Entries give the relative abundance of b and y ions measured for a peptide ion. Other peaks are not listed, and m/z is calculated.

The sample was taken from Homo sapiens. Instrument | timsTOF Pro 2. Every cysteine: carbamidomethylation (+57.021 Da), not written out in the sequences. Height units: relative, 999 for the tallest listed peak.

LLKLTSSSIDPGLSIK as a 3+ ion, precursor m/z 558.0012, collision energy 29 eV
(260.197, 97) <y2>;
(307.697, 999) <y6(2+)>;
(347.229, 621) <y3>;
(355.270, 310) <b3>;
(460.313, 233) <y4>;
(468.354, 204) <b4>;
(517.334, 446) <y5>;
(552.301, 524) <y11(2+)>;
(569.402, 485) <b5>;
(614.387, 863) <y6>;
(656.434, 107) <b6>;
(663.387, 262) <b13(2+)>;
(729.414, 747) <y7>;
(743.466, 242) <b7>;
(830.498, 233) <b8>;
(842.498, 233) <y8>;
(929.530, 504) <y9>;
(1058.609, 310) <b10>

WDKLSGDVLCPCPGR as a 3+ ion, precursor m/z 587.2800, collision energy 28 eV
(293.642, 339) <y5(2+)>;
(329.193, 85) <y3>;
(373.657, 178) <y6(2+)>;
(489.224, 237) <y4>;
(586.277, 999) <y5>;
(630.325, 203) <b5>;
(746.307, 102) <y6>;
(802.373, 102) <b7>;
(859.391, 85) <y7>;
(901.441, 423) <b8>;
(1174.556, 85) <b10>

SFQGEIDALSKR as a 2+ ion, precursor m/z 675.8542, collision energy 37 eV
(303.214, 311) <y2>;
(363.166, 471) <b3>;
(390.246, 509) <y3>;
(420.188, 471) <b4>;
(503.330, 565) <y4>;
(549.230, 113) <b5>;
(574.367, 782) <y5>;
(662.314, 94) <b6>;
(689.394, 565) <y6>;
(802.478, 698) <y7>;
(931.521, 254) <y8>;
(988.542, 999) <y9>;
(1116.601, 207) <y10>

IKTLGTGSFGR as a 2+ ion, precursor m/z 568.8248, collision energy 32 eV
(242.186, 794) <b2>;
(343.234, 401) <b3>;
(466.241, 570) <y4>;
(523.262, 458) <y5>;
(624.310, 625) <y6>;
(671.409, 103) <b7>;
(681.331, 420) <y7>;
(794.416, 401) <y8>;
(895.463, 999) <y9>

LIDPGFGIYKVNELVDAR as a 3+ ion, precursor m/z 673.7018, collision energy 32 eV
(246.156, 899) <y2>;
(342.202, 111) <b3>;
(361.183, 233) <y3>;
(439.255, 300) <b4>;
(460.251, 422) <y4>;
(522.296, 278) <y9(2+)>;
(573.336, 621) <y5>;
(603.828, 278) <y10(2+)>;
(643.345, 122) <b6>;
(660.370, 721) <y11(2+)>;
(688.880, 788) <y12(2+)>;
(702.378, 278) <y6>;
(762.414, 111) <y13(2+)>;
(790.925, 477) <y14(2+)>;
(816.421, 477) <y7>;
(839.452, 999) <y15(2+)>;
(896.965, 677) <y16(2+)>;
(915.489, 599) <y8>;
(953.507, 122) <y17(2+)>;
(976.514, 611) <b9>;
(1043.584, 588) <y9>;
(1206.648, 122) <y10>